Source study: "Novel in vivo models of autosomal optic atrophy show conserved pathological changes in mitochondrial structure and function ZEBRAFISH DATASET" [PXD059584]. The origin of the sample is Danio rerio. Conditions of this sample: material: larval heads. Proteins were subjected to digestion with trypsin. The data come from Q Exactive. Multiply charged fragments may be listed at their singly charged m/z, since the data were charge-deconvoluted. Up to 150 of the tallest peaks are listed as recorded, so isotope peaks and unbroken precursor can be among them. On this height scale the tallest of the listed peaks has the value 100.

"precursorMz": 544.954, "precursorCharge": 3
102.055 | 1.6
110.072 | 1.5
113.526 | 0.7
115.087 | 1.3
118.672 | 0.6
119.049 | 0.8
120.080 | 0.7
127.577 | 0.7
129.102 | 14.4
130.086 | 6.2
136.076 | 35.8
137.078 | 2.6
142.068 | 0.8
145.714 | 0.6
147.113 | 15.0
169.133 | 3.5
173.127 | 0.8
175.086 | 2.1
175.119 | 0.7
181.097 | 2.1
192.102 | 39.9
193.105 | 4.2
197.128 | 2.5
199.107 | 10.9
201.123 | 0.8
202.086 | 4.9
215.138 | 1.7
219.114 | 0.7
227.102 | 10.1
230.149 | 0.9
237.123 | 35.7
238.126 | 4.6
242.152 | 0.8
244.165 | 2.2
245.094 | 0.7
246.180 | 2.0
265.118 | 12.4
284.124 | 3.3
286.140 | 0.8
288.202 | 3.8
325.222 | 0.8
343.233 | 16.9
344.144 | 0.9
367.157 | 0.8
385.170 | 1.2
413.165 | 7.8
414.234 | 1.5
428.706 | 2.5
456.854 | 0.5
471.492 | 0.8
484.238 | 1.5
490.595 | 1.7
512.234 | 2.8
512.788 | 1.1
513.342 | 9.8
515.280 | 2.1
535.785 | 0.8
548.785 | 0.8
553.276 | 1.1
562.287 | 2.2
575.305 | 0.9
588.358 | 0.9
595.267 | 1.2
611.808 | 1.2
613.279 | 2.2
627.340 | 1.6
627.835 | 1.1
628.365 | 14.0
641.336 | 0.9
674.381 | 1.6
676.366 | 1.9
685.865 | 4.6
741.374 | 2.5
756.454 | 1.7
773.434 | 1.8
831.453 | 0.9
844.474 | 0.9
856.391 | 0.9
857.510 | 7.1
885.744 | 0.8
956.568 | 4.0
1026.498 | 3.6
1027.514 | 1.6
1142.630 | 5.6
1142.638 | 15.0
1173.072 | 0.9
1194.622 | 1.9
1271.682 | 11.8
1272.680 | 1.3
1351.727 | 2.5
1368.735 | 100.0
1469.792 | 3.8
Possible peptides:
1. YTPEGEVTKN(+0.98)GLPVK (prob. 0.99)
Chemical formula: C73H117N17O25
Calculated mass: 1631.8407 Da
Explained intensity: 75%
Backbone bonds with an ion: 12 of 14
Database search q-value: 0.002
Source protein: Calcium-transporting ATPase (atp2a1, Q642Z0)
Species: Danio rerio
Neutral mass: 1631.840 Da
Order not shown by the fragments: G5-E6, G11-L12
Explained peaks: E immonium 102.06 | y(1)-H2O 129.10 | y(1)-NH3 130.09 | Y immonium 136.08 | Y immonium iso1 137.08 | y(1) 147.11 | PV-CO internal 169.13 | VT-CO internal 173.13 | TP-H2O internal 181.10 | PV internal 197.13 | TP internal 199.11 | VT internal 201.12 | PE internal 227.10 | TK internal 230.15 | a(2) 237.12 | a(2) iso1 238.13 | y(2) 246.18 | b(2) 265.12 | PEG internal 284.12 | GEV internal 286.14 | y(3)-H2O 325.22 | y(3) 343.23 | TPEG internal 385.17 | PEGE internal 413.17 | KN(+0.98)GL internal 414.23 | y(14)+++ 490.60 | PEGEV internal 512.23 | y(5) 513.34 | PEGEVT internal 613.28 | y(12)-H2O++ 627.34 | y(6) 628.37 | y(7) 756.45 | y(8) 857.51 | y(9) 956.57 | y(11) 1142.64 | y(12) 1271.68 | y(12) iso1 1272.68 | y(13) 1368.74 | y(14) 1469.79